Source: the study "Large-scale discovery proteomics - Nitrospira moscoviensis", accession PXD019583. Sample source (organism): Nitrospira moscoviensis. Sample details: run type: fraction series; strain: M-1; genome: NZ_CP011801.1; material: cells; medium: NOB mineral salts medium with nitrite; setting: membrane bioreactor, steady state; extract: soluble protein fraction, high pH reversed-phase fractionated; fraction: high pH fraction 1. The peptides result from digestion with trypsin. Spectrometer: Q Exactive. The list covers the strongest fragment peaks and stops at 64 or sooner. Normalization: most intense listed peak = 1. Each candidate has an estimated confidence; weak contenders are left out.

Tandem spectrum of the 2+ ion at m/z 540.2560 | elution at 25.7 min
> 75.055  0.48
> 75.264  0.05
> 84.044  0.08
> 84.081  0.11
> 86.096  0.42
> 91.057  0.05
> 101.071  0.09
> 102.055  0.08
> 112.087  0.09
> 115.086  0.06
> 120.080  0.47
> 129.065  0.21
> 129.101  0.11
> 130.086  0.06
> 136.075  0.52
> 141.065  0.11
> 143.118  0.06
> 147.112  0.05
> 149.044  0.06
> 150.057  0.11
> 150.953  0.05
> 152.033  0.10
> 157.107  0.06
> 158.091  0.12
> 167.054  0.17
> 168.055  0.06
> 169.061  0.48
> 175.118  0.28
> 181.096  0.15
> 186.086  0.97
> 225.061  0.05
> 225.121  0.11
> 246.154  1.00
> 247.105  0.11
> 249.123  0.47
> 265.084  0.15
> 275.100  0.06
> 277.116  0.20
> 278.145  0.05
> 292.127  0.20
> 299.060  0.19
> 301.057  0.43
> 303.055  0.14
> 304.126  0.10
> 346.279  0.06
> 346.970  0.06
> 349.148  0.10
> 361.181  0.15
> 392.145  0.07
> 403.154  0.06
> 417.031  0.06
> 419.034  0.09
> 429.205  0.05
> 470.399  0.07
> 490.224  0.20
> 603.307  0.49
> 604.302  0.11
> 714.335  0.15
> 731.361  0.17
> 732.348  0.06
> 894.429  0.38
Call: GQYQLEDAR (prob. 99%)
Molecular formula: C45H70N14O17; Precursor error: -6.4 ppm; Matched intensity: 53%; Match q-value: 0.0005; Organism: Nitrospira moscoviensis; Precursor neutral mass: 1078.497 Da; Stretches of unproven order: G1-Q2
Fragment matches:
ion	m/z
y2	246.154
b2	186.086
imm(Y)	136.075
y5	603.307
b2-NH3	169.061
imm(L/I)	86.096
y7	894.429
y1	175.118
int. QY	292.127
y4	490.224
y6	731.361
y6-NH3	714.335
y3	361.181
a2	158.091
b3	349.148
imm(R-NH3)	112.087
imm(Q)	101.071
imm(E)	102.055
imm(E-H2O)	84.044
y1-H2O	157.107